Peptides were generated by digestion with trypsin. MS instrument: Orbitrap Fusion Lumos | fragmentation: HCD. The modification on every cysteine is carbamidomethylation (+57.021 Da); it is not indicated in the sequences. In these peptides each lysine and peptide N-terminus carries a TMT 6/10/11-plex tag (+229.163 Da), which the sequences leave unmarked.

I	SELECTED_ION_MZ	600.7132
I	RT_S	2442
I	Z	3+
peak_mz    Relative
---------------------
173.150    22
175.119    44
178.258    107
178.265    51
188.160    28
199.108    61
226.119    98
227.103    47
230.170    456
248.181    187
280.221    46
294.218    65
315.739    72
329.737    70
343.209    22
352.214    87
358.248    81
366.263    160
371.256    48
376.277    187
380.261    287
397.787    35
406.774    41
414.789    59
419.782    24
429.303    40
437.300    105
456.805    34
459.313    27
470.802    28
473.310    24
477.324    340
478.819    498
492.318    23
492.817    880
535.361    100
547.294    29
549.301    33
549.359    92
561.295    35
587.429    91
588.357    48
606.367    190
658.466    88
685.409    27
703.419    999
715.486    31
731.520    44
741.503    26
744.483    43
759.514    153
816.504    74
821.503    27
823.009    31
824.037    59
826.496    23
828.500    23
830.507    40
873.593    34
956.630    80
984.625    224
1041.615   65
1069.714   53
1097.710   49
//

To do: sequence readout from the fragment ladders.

For precursor m/z 600.7132 and charge 3+: neutral mass 1799.118 Da.

y ladder as read from the C-terminus, with water plus a proton (19.018) as the base:
y1 376.277: +357.259 = K(+229.16)
y2 477.324: +101.047 = T
y3 606.367: +129.043 = E
y4 703.419: +97.052 = P
y5 816.504: +113.085 = L/I
y7 1041.615: +225.111 = a gap that fits P + Q (order open)
Taking the last y ion from MH+ leaves 758.51 = residues not identified by this step

b series, N-terminal residue first, counted from a proton (1.007):
b1 587.429: +586.422 = K(+229.16) with the terminal +229.16
b2 658.466: +71.037 = A
b3 759.514: +101.048 = T
b5 984.625: +225.111 = a gap that fits P + Q (order open)
b6 1097.710: +113.085 = L/I

Result: KAT<gap 225.111>LPETK, incomplete where a mass is shown. Leu and Ile weigh the same, so both are written L.

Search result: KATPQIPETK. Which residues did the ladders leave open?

225.111: PQ, 225.111 by calculation
The whole peptide comes to 1799.113 Da, against 1799.118 measured.

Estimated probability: 99%
Labelled peaks: 376.28 is y1 | 477.32 is y2 | 606.37 is y3 | 703.42 is y4 | 352.21 is y4(2+) | 816.50 is y5 | 1041.62 is y7 | 587.43 is b1 | 294.22 is b1(2+) | 658.47 is b2 | 329.74 is b2(2+) | 759.51 is b3 | 380.26 is b3(2+) | 984.63 is b5 | 492.82 is b5(2+) | 1097.71 is b6 | 549.36 is b6(2+) | 459.31 is y2-H2O | 588.36 is y3-H2O | 685.41 is y4-H2O | 343.21 is y4-H2O(2+) | 741.50 is b3-H2O | 371.26 is b3-H2O(2+) | 419.78 is b4-H2O(2+) | 731.52 is a3 | 956.63 is a5 | 1069.71 is a6 | 199.11 is int. TP | 226.12 is int. PQ | 227.10 is int. PE | 230.17 is whole tag